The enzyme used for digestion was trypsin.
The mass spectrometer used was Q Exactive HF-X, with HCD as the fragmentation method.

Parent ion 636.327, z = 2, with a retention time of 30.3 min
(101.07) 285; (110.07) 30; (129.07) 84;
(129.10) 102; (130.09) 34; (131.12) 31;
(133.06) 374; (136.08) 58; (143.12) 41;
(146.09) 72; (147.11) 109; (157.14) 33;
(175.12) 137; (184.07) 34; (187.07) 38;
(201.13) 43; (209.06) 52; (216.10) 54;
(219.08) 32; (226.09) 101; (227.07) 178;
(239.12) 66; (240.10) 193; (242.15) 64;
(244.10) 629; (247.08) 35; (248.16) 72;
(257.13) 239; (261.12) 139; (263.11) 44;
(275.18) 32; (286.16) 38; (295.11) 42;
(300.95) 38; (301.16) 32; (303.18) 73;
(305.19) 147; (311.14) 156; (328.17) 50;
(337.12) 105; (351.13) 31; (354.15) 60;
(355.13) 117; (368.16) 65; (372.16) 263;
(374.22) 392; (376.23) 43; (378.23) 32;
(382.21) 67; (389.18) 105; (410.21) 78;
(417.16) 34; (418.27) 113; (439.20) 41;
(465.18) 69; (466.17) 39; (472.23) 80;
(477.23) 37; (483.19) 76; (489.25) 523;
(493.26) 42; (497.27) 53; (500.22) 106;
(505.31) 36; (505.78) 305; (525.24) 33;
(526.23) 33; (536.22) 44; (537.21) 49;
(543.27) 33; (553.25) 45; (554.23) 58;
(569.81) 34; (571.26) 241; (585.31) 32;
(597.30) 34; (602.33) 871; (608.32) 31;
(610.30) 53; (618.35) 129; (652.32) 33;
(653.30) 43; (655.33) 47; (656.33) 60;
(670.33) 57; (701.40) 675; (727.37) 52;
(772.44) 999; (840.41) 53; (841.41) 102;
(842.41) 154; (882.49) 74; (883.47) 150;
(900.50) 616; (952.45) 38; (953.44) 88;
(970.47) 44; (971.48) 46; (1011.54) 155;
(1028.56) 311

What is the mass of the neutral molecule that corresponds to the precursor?
(m/z − 1.00728) × 2 = 1270.639 Da.

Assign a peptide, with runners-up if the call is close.
DQQQAVIDAQR
Match confidence: 99%
Not ruled out: none close

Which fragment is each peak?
{"y7": 772.44, "y5": 602.33, "y6": 701.40, "b2": 244.10, "y8": 900.50, "y4": 489.25, "y3": 374.22, "y9": 1028.56, "y9-H2O^2": 505.78, "imm Q": 101.07, "b3": 372.16, "b5": 571.26, "int QQ": 257.13, "b2-NH3": 227.07, "y9-NH3": 1011.54, "y8-NH3": 883.47, "y1": 175.12, "b3-NH3": 355.13, "b4": 500.22, "b2-H2O": 226.09, "b4-NH3": 483.19, "y8-H2O": 882.49, "y2": 303.18, "b3-H2O": 354.15, "b6": 670.33, "a2": 216.10, "int QQA": 328.17, "b5-H2O": 553.25, "b6-NH3": 653.30, "y2-NH3": 286.16, "int DA": 187.07, "b9-NH3": 952.45, "y10-H2O^2": 569.81, "y5-NH3": 585.31}

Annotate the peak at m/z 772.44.
m/z 772.44, ion y7, the last 7 residues (AVIDAQR), charge 1+.

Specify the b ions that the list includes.
b2, b3, b4, b5 and b6.